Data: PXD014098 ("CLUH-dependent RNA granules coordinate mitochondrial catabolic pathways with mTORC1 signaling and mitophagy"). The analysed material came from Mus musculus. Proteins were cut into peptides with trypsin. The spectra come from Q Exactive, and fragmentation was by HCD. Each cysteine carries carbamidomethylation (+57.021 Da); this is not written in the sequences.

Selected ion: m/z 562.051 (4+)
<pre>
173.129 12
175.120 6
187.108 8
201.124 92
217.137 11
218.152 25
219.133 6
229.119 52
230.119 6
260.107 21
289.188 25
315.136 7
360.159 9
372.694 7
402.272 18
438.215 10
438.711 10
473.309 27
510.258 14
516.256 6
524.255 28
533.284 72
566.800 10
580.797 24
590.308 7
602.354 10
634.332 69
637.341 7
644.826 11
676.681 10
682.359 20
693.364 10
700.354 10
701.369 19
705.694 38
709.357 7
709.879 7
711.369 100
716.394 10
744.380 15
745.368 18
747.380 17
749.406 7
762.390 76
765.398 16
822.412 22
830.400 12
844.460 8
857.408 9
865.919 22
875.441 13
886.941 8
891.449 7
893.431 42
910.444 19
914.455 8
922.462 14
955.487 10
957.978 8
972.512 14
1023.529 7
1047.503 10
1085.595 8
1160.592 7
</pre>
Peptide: ISVRFQEYHIQQNEALAAK
Confidence: 0.99
Other contenders: nothing close
Chemical formula: C100H157N29O30
Theoretical neutral mass: 2244.1651 Da
Bonds covered: 13 of 18
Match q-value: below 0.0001
Protein match: Mitochondrial import inner membrane translocase subunit Tim9 (Timm9, Q9WV98)
Taxon: Mus musculus
Observed mass: 2244.175 Da
Order taken from the database: V3-E7, A18-K19
Peak labels: 173.13 is a2, 187.11 is int(SV), 201.12 is b2, 218.15 is y2, 289.19 is y3, 402.27 is y4, 473.31 is y5, 580.80 is b9++, 602.35 is y6, 637.34 is b10++, 676.68 is b17+++, 682.36 is y17+++, 693.36 is y12++, 701.37 is b11++, 711.37 is y18+++, 716.39 is y7, 765.40 is b12++, 822.41 is b13++, 844.46 is y8, 886.94 is b14++, 922.46 is b15++, 955.49 is y9-NH3, 972.51 is y9, 1023.53 is b8, 1085.60 is y10, 1160.59 is b9